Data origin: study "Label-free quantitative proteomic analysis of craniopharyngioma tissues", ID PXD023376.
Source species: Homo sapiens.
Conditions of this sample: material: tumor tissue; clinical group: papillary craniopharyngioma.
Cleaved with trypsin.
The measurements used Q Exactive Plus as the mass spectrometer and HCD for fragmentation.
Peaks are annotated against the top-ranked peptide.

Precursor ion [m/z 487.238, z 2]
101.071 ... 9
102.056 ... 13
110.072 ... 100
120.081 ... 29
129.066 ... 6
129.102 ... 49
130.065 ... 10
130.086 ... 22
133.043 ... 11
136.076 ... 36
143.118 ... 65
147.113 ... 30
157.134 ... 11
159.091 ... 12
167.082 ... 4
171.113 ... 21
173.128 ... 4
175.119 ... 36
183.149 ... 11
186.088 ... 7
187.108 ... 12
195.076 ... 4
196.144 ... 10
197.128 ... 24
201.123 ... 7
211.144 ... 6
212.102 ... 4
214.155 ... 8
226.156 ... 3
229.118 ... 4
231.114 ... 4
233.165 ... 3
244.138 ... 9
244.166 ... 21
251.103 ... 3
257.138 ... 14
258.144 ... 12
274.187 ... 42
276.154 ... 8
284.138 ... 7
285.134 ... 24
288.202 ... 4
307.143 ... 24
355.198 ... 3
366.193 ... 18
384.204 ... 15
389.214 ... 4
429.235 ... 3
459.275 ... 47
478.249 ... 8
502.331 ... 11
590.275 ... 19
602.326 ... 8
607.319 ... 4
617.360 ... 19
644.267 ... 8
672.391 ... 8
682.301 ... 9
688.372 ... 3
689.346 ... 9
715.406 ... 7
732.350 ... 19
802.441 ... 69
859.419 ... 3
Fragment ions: y1 147.113; y2 307.143; y4 590.275; y5 689.346; b2 285.134; b3 384.204; y1-H2O 129.102; y1-NH3 130.086; b3-H2O 366.193; a2 257.138; immonium H 110.072; immonium F 120.081; immonium C(cam) 133.043; immonium W 159.091
Best hit: HFVPWC(+57.02)K
Confidence in the match: highly likely, 95%
Alternative assignments: none found
Intensity explained: 36%; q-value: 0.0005; Protein's organism: Homo sapiens; Order taken from the database: H1-F2, P4-W5